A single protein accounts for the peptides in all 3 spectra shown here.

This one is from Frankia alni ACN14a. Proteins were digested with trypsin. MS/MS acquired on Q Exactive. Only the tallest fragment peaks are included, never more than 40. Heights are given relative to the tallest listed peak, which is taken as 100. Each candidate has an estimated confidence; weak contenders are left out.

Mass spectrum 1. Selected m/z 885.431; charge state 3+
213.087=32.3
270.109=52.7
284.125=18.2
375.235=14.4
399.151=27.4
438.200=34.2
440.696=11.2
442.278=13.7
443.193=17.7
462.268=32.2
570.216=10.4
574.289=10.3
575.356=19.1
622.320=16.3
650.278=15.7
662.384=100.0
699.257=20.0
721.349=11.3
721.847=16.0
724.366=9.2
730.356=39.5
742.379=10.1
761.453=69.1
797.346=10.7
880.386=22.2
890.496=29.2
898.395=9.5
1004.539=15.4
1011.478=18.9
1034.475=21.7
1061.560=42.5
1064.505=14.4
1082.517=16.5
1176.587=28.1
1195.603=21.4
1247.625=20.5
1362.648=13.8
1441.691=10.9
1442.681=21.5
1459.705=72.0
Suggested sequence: LAPGDPAPDFTLPDADGNEVSLSSLR (confidence 90%)
Interpreted peaks:
m/z 662.384: y6
m/z 1459.705: y14
m/z 761.453: y7
m/z 270.109: int. PGD
m/z 1061.560: y10
m/z 730.356: y14++
m/z 438.200: int. PGDPA
m/z 213.087: int. DP
m/z 462.268: y4
m/z 890.496: y8
m/z 1176.587: y11
m/z 399.151: int. PDAD
m/z 1442.681: y14-NH3
m/z 1195.603: b12
m/z 1247.625: y12
m/z 575.356: y5
m/z 284.125: int. DPA
m/z 1082.517: b11
m/z 622.320: b7
m/z 721.847: y14-NH3++
m/z 1004.539: y9
m/z 375.235: y3
m/z 1064.505: b11-H2O
m/z 1362.648: y13
m/z 721.349: y14-H2O++
m/z 1441.691: y14-H2O
m/z 570.216: int. PDADGN
m/z 574.289: int. PDFTL

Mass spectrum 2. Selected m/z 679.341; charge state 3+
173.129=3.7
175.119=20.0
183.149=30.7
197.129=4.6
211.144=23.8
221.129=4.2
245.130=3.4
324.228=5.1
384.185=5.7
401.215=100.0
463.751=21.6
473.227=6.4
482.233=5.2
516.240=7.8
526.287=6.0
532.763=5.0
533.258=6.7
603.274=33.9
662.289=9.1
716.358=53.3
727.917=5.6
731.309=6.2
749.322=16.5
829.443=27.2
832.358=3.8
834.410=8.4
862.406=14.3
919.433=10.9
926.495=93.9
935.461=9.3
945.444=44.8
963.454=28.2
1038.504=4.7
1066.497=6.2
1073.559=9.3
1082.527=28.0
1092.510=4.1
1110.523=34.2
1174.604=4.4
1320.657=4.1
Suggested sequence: FRDNESLTFPLLSDPER (confidence 99%)
Interpreted peaks:
m/z 401.215: y3
m/z 926.495: y8
m/z 716.358: y6
m/z 945.444: b8-H2O
m/z 1110.523: b9
m/z 603.274: y5
m/z 183.149: int. PL-CO
m/z 963.454: b8
m/z 1082.527: a9
m/z 829.443: y7
m/z 211.144: int. PL
m/z 463.751: y8++
m/z 175.119: y1
m/z 749.322: b6
m/z 862.406: b7
m/z 935.461: a8
m/z 1073.559: y9
m/z 662.289: b5
m/z 834.410: a7
m/z 516.240: y4
m/z 473.227: b8-H2O++
m/z 731.309: b6-H2O
m/z 526.287: int. PLLSD
m/z 384.185: y3-NH3
m/z 482.233: b8++
m/z 324.228: int. PLL
m/z 1174.604: y10
m/z 1320.657: b11
m/z 1092.510: b9-H2O
m/z 245.130: int. FP

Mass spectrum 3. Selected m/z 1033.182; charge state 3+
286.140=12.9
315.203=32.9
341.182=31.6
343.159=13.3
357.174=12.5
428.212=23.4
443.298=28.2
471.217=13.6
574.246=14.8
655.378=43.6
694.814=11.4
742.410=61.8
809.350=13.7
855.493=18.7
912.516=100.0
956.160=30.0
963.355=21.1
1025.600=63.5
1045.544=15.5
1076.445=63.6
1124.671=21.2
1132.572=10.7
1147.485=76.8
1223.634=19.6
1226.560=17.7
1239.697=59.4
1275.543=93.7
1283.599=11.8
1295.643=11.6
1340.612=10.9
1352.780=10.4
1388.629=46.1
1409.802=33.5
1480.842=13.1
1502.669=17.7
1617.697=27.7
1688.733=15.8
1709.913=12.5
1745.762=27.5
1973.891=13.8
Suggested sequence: [Gln->pyro-Glu]-QAC[Carbamidomethyl]DFRDSLAQLNDAGIDVLGISPDKPAK (confidence 99%)
Interpreted peaks:
m/z 912.516: y9
m/z 1275.543: b11
m/z 1147.485: b10
m/z 1076.445: b9
m/z 1025.600: y10
m/z 742.410: y7
m/z 1239.697: y12
m/z 1388.629: b12
m/z 655.378: y6
m/z 1409.802: y14
m/z 315.203: y3
m/z 341.182: int. PDK
m/z 443.298: y4
m/z 1617.697: b14
m/z 1745.762: b16
m/z 428.212: int. SPDK
m/z 1124.671: y11
m/z 963.355: b8
m/z 855.493: y8
m/z 1502.669: b13
m/z 1688.733: b15
m/z 574.246: b10++
m/z 809.350: b14++
m/z 471.217: int. QLND
m/z 343.159: int. LND
m/z 1480.842: y15
m/z 286.140: int. GID
m/z 1709.913: y17
m/z 694.814: b12++
m/z 1352.780: y13

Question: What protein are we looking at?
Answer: thioredoxin-dependent peroxiredoxin (FRAAL1523, Q0RQJ5).

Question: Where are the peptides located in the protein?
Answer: LAPGDPAPDFTLPDADGNEVSLSSLR (10-35), QACDFRDSLAQLNDAGIDVLGISPDKPAK (55-83), FRDNESLTFPLLSDPER (87-103).

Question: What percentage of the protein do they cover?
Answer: The peptides cover 72 of the 163 residues, i.e. 44%.